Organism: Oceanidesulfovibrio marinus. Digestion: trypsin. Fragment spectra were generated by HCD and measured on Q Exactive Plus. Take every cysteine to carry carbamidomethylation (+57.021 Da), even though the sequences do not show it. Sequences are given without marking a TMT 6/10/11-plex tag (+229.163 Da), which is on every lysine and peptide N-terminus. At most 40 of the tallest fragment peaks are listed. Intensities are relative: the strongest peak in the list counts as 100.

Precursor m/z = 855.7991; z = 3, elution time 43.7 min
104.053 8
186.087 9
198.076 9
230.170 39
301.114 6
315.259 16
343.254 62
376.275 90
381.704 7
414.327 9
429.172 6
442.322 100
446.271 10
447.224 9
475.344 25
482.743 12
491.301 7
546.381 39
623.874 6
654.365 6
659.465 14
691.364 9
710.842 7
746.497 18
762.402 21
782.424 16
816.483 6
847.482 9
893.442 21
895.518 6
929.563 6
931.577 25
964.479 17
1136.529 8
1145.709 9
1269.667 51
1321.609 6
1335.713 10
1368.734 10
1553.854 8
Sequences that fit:
1) TATGMAMAGDGQVTLGQSIAVK [0.99]
Monoisotopic mass: 2564.3708 Da
Share of listed intensity explained: 49%
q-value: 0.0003
Protein: ATP-dependent protease subunit HslV (hslV, A0ABX6NDV0)
Protein positions: 20-41
Protein's organism: Oceanidesulfovibrio marinus
Neutral mass: 2564.375 Da
Residues whose order the peaks leave open: T1-M5, G9-D10, G11-Q12, T14-L15, G16-Q17
Fragment ions: 104.053 -> immonium M; 186.087 -> internal GQ; 230.170 -> cleaved tag; 301.114 -> internal DGQ; 376.275 -> y1; 475.344 -> y2; 546.381 -> y3; 659.465 -> y4; 691.364 -> b5; 746.497 -> y5; 762.402 -> b6; 893.442 -> b7; 931.577 -> y7; 964.479 -> b8; 1136.529 -> b10; 1145.709 -> y9; 1321.609 -> b12
Probably mixed in: IVPNYIGAYDK [z=2] - 442.322 -> b2; 491.301 -> y2; 654.365 -> y3; 782.424 -> y5; 816.483 -> b5; 929.563 -> b6; 1269.667 -> y9; 1335.713 -> b10; 1368.734 -> y10